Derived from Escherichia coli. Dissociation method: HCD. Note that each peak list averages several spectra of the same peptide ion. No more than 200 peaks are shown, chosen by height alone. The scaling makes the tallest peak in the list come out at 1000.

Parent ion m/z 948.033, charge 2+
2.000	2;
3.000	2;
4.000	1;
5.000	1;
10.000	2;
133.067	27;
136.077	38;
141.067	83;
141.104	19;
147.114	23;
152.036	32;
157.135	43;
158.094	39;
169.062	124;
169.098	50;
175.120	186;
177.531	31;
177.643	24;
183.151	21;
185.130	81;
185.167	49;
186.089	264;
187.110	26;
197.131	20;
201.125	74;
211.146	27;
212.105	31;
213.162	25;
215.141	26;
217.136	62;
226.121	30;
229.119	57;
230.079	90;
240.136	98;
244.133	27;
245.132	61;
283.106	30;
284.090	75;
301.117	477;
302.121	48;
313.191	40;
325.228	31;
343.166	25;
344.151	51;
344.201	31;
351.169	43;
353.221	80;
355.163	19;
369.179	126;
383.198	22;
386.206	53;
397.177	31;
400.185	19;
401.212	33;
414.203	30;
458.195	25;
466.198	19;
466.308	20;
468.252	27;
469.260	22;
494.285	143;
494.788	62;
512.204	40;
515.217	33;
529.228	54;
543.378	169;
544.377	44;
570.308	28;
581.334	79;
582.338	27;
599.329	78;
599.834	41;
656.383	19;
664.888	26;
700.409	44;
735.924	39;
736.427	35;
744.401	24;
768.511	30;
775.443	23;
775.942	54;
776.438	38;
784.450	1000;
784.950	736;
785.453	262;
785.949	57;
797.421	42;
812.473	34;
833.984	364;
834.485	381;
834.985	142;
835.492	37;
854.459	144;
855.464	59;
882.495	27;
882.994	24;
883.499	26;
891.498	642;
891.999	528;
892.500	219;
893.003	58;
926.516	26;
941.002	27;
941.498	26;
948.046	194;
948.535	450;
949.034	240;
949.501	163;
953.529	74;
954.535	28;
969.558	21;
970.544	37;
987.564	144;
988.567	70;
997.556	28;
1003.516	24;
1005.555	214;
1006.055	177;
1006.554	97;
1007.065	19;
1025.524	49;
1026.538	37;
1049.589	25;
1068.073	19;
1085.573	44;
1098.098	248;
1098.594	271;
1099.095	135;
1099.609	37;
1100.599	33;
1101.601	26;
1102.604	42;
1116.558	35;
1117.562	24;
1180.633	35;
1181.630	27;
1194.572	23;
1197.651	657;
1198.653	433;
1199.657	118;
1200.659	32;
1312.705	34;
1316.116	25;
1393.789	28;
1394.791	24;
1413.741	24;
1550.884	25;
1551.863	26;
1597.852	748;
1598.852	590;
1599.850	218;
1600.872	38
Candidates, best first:
1) IDVPAALIDSEIDVLRR (confidence 0.99)
Mods: none | Monoisotopic mass: 1894.0524 Da | Intensity explained: 44% | Cleavages seen: 10 of 16 | Source protein: Trigger factor (tig, P0A850) | Taxon: Escherichia coli | Residues the ladder does not order: S10-D13, V14-R16
Peak identities:
175.120,y1
543.378,y4
987.564,y8
494.285,y8++
1102.604,y9
664.888,y11++
700.409,y12++
735.924,y13++
784.450,y14++
833.984,y15++
891.498,y16++
229.119,b2
158.094,y1-NH3
969.558,y8-H2O
970.544,y8-NH3
1085.573,y9-NH3
599.329,y10-H2O++
1550.884,y14-NH3
775.443,y14-H2O++
775.942,y14-NH3++
201.125,a2
948.046,parent++
141.104,int(PA-CO)
157.135,int(AL-CO)
169.098,int(PA)
185.130,int(AL)
185.167,int(VL-CO)
197.131,int(VP)
213.162,int(VL)
240.136,int(PAA)
353.221,int(PAAL)
383.198,int(DVPA)
466.308,int(PAALI)
581.334,int(PAALID)
494.788,y8++ isotope
544.377,y4 isotope
582.338,int(PAALID) isotope
599.834,y10-H2O++ isotope
736.427,y13++ isotope
776.438,y14-NH3++ isotope
784.950,y14++ isotope
785.453,y14++ 2nd isotope
785.949,y14++ 3rd isotope
834.485,y15++ isotope
834.985,y15++ 2nd isotope
835.492,y15++ 3rd isotope
891.999,y16++ isotope
892.500,y16++ 2nd isotope
893.003,y16++ 3rd isotope
988.567,y8 isotope
1551.863,y14-NH3 isotope